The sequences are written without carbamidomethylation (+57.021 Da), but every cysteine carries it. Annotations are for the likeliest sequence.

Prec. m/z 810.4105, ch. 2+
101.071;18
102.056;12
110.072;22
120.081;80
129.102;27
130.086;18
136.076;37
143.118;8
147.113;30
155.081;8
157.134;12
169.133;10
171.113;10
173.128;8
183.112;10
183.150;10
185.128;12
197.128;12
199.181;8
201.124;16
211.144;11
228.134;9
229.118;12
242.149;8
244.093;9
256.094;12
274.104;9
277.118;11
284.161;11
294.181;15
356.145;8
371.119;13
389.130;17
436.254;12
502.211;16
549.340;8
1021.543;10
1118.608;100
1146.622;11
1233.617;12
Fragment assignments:
147.113  y1
294.181  y2
436.254  y4
549.340  y5
1118.608  y10
229.118  b2
502.211  b5
129.102  y1-H2O
130.086  y1-NH3
201.124  a2
157.134  LA-CO internal
185.128  LA internal
256.094  N(deam)GT-H2O internal
274.104  N(deam)GT internal
356.145  PEE internal
389.130  N(deam)GTD internal
102.056  imm. E
120.081  imm. F
ID: LN(deam)GTDPEETILAAFK 0.95
Modified residues: deamidation on N2 | Calculated monoisotopic mass: 1618.8090 Da | Mass error: -1.6 ppm | Matched intensity: 61% | Bonds covered: 6 of 14 | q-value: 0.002 | Protein: Myosin light chain 2 Mlc2a (myl7, Q801M3) | Protein positions: 94-108 | Precursor neutral mass: 1618.806 Da | Residues the ladder does not order: L1-N2, G3-D5, P6-I10

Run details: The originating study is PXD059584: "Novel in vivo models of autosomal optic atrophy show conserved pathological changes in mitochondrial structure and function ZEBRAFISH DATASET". Sample: Danio rerio. Digested with trypsin. Mass spectrometer used: Q Exactive. Processing: isotope clusters collapsed and converted to charge 1; other peaks left as measured.